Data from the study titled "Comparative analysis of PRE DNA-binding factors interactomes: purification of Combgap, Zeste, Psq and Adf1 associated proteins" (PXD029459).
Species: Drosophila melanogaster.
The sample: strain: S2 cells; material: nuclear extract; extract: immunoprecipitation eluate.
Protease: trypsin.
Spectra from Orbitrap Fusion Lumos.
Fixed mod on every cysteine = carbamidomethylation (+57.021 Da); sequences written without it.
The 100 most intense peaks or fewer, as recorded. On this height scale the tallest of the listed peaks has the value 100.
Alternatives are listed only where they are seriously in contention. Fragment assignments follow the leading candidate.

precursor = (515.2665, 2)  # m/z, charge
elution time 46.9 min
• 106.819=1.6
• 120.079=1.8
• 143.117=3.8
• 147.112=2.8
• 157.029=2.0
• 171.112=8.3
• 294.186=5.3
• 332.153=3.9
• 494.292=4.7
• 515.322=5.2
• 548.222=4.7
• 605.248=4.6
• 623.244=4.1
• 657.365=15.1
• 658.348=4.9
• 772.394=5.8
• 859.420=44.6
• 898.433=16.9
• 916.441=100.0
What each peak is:
- 916.44: y8+
- 859.42: y7+
- 898.43: y8-H2O+
- 657.37: y5+
- 171.11: b2+
- 772.39: y6+
- 294.19: y2+
- 494.29: y4+
- 605.25: b6-H2O+
- 143.12: a2+
- 147.11: y1+
- 120.08: imm F
Candidates, best first:
1. LGSDYSLFK (99%)
Mods: none | Monoisotopic mass: 1028.5179 Da | Error: +0.6 ppm | Explained intensity: 89% | Bond coverage: 7 of 8 | Neutral mass: 1028.518 Da | Order not shown by the fragments: S6-L7